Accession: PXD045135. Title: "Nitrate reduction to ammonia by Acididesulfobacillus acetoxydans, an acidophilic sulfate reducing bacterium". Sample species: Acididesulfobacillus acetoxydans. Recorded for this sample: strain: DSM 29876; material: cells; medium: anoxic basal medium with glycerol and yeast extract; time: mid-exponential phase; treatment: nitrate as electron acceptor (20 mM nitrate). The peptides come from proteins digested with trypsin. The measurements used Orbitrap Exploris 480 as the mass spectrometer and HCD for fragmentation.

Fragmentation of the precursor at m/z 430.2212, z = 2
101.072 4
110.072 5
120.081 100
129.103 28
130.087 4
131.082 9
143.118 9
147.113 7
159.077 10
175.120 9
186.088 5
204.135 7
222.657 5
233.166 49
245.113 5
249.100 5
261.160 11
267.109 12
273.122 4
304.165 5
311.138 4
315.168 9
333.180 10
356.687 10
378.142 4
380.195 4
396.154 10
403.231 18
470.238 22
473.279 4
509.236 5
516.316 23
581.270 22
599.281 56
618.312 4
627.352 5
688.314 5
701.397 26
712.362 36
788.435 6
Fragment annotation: 110.072 -> immonium H, 120.081 -> immonium F, 129.103 -> y1-H2O, 130.087 -> y1-NH3, 147.113 -> y1, 204.135 -> y2, 233.166 -> a2, 249.100 -> int EH-H2O, 261.160 -> b2, 267.109 -> int EH, 315.168 -> y3-H2O, 333.180 -> y3, 356.687 -> y6(2+), 378.142 -> int EHE-H2O, 380.195 -> int LEH, 396.154 -> int EHE, 470.238 -> y4, 509.236 -> int LEHE, 581.270 -> y5-H2O, 599.281 -> y5, 712.362 -> y6
Likeliest peptide: FLEHEGK [high, 99%]
PTMs: none | Calculated monoisotopic mass: 858.4236 Da | Precursor mass error: +5.0 ppm | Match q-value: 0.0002 | Precursor neutral mass: 858.428 Da | Order not fixed by the main ion series: none